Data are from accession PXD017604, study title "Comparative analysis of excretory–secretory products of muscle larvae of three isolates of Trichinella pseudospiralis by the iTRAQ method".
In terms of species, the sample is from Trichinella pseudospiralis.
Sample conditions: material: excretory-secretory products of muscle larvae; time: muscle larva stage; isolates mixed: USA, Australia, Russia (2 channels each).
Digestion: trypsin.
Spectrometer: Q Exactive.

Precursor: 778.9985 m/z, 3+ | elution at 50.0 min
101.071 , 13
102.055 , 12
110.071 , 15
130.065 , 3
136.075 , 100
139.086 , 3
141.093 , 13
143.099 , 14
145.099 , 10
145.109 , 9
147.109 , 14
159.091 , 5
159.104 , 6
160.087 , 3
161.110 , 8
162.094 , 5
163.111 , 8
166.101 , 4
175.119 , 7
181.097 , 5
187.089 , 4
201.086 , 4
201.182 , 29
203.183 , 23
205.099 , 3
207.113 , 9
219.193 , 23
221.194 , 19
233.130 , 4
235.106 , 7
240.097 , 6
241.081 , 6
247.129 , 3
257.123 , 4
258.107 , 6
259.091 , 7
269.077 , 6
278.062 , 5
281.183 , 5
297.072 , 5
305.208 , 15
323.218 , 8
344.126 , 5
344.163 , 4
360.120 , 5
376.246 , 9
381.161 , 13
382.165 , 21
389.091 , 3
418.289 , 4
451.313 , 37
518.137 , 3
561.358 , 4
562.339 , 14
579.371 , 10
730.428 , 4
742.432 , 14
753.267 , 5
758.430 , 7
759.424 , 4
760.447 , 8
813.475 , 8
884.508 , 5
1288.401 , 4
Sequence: FC(mmts)AEQQC(mmts)QEEYAAYQK(itraq8)
Reliability: 0.99
Precursor mass error: +0.2 ppm; Bonds covered: 8 of 15; Precursor neutral mass: 2333.974 Da; Order taken from the database: F1-C2, A3-Q6, C7-E10
Assigned peaks: 101.071 immonium Q, 102.055 immonium E, 136.075 immonium Y, 269.077 a2, 297.072 b2, 305.208 cleaved tag, 451.313 y1, 561.358 y2-H2O, 562.339 y2-NH3, 579.371 y2, 742.432 y3, 753.267 b6, 813.475 y4, 884.508 y5, 1288.401 b10